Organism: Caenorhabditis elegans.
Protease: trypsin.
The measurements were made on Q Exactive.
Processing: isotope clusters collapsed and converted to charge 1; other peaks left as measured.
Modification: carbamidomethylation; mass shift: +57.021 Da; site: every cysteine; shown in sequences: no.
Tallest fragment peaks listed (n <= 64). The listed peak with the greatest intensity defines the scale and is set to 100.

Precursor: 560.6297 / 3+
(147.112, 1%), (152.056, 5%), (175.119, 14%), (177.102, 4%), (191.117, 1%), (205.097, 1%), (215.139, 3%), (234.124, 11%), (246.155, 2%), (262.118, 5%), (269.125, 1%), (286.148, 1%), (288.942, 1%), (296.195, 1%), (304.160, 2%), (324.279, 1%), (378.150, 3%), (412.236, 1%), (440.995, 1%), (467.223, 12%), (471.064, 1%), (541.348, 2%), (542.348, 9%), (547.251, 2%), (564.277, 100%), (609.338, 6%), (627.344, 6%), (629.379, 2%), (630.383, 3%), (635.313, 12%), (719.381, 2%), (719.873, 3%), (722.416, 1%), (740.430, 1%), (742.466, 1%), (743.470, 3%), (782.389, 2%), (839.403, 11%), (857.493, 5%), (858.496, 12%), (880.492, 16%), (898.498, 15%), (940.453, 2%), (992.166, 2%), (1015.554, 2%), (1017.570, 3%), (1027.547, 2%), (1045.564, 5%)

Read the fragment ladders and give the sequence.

A neutral mass of 1678.867 Da follows from the precursor at m/z 560.6297 with charge 3+.

The y-ion series, read from the C-terminus, with a start of 19.018 (water plus a proton):
y1 175.119: +156.101 = R
y2 304.160: +129.041 = E
y3 467.223: +163.063 = Y
y4 564.277: +97.054 = P
y5 635.313: +71.036 = A
y6 782.389: +147.076 = F
y7 839.403: +57.014 = G
y8 940.453: +101.050 = T
The gap from the last y ion to the whole peptide (MH+) is 739.42, which corresponds to an unassigned stretch

The b series goes from the N-terminus, and its starting value is a proton (1.007):
b 627.344: +626.337 = an unassigned stretch
b 740.430: +113.086 = L/I
b 898.498: +158.068 = maybe A + S, or G + T; order not shown
b 1045.564: +147.066 = F

Reading, N- to C-terminus: <626.337>LTGFAPYER (unresolved stretches are given as masses). Leu and Ile weigh the same, so both are written L.

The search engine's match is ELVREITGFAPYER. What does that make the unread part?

Gap 626.337 -> ELVRE (626.339)
The whole peptide comes to 1678.868 Da, against 1678.867 measured.

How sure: 0.99
Fragment assignments: 175.119 [y1], 177.102 [internal GF-CO], 205.097 [internal GF], 215.139 [a2], 286.148 [y2-H2O], 304.160 [y2], 412.236 [b7-H2O(2+)], 467.223 [y3], 547.251 [y4-NH3], 564.277 [y4], 609.338 [b5-H2O], 627.344 [b5], 635.313 [y5], 719.381 [y12(2+)], 722.416 [b6-H2O], 740.430 [b6], 782.389 [y6], 839.403 [y7], 880.492 [b8-H2O], 898.498 [b8], 940.453 [y8], 1017.570 [a9], 1027.547 [b9-H2O], 1045.564 [b9]